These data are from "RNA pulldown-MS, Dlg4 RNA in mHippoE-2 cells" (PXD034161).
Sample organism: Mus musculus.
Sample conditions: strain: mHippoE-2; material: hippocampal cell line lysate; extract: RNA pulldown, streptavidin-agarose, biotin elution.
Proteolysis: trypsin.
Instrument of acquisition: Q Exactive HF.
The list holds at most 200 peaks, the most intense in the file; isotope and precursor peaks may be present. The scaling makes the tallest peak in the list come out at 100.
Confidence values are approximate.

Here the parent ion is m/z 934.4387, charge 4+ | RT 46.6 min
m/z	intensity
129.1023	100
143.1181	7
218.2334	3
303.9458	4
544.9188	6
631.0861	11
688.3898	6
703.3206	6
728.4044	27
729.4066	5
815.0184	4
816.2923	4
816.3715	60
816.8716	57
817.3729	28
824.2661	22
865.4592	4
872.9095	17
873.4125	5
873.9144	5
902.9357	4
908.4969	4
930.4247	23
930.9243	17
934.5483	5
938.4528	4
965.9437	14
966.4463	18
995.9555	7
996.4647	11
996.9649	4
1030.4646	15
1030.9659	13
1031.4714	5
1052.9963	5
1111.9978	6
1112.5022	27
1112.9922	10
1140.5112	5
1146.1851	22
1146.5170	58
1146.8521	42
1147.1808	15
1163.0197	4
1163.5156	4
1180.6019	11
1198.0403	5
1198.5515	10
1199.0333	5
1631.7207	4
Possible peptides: {"AVKPESNDKEIEATYEADIPEEGC(cam)GHHPLQQSR": "90%"}
Modified residues: carbamidomethylation on C24 | Elemental formula: C157H244N46O58S
What each peak is:
- a2, 143.1181
- y12++, 703.3206
- y6, 728.4044
- y6 iso1, 729.4066
- y14++, 816.3715
- y14++ iso1, 816.8716
- y14++ iso2, 817.3729
- y7, 865.4592
- y15++, 872.9095
- y15++ iso1, 873.4125
- y15++ iso2, 873.9144
- b16++, 902.9357
- y16++, 930.4247
- y16++ iso1, 930.9243
- b17++, 938.4528
- y17++, 965.9437
- y17++ iso1, 966.4463
- b18++, 995.9555
- b18++ iso1, 996.4647
- b18++ iso2, 996.9649
- y18++, 1030.4646
- y18++ iso1, 1030.9659
- y18++ iso2, 1031.4714
- y19++, 1111.9978
- y30+++, 1146.1851
- y30+++ iso1, 1146.5170
- y30+++ iso2, 1146.8521
- y30+++ iso3, 1147.1808
- y21++, 1198.0403
- y21++ iso1, 1198.5515
- y14, 1631.7207